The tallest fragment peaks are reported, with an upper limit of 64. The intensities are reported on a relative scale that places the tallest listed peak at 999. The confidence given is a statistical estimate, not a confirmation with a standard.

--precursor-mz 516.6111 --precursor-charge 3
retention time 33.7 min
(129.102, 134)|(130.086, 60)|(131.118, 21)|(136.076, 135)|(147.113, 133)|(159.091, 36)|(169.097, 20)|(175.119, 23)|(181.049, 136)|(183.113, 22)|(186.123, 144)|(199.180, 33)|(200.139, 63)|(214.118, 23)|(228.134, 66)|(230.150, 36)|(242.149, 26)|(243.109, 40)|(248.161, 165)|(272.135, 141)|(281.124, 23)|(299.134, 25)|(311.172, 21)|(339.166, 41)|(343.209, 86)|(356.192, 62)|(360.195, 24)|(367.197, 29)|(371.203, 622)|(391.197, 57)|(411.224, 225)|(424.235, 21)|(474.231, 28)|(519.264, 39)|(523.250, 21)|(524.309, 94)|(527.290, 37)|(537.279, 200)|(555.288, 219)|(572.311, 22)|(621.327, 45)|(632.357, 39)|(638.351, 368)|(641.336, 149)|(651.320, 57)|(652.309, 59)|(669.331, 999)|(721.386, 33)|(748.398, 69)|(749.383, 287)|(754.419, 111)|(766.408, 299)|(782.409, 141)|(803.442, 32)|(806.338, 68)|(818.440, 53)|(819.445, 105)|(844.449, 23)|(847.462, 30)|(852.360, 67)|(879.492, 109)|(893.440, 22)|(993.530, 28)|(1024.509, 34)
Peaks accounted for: y1 +K 147.113, y2 +T 248.161, y3 +Y 411.224, y4 +L 524.309, y5 +N 638.351, y6 +Q 766.408, y7 +L 879.492, y8 +N 993.530, b2 +RD 272.135, b3 +V 371.203, b5 +PS 555.288, b6 +N 669.331, b7 +L 782.409, b9 +QN 1024.509, y1-H2O 129.102, y1-NH3 130.086, y2-H2O 230.150, y5-NH3 621.327, y6-H2O 748.398, y6-NH3 749.383, b5-H2O 537.279, b6-H2O 651.320, b6-NH3 652.309, b8-NH3 893.440, a3 343.209, a5 527.290, a6 641.336, a7 754.419, int. NL-CO 200.139, int. NL 228.134, int. LQ 242.149, int. QN 243.109, int. PSN-H2O 281.124, int. PSN 299.134, int. NLQ 356.192, int. NLY 391.197, immonium Y 136.076
Peptide call: RDVPSNLQNLYTK [very high]
Formula: C67H110N20O22; Monoisotopic mass: 1546.8104 Da; Precursor mass error: +0.7 ppm; Share of listed intensity explained: 82%; Bonds covered: 10 of 12; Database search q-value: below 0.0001; Protein's organism: Sordaria macrospora; Peptide ends: one end was not made by the enzyme

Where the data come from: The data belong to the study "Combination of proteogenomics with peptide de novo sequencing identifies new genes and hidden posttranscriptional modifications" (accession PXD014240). The sample originates from Sordaria macrospora. The proteins underwent trypsin digestion.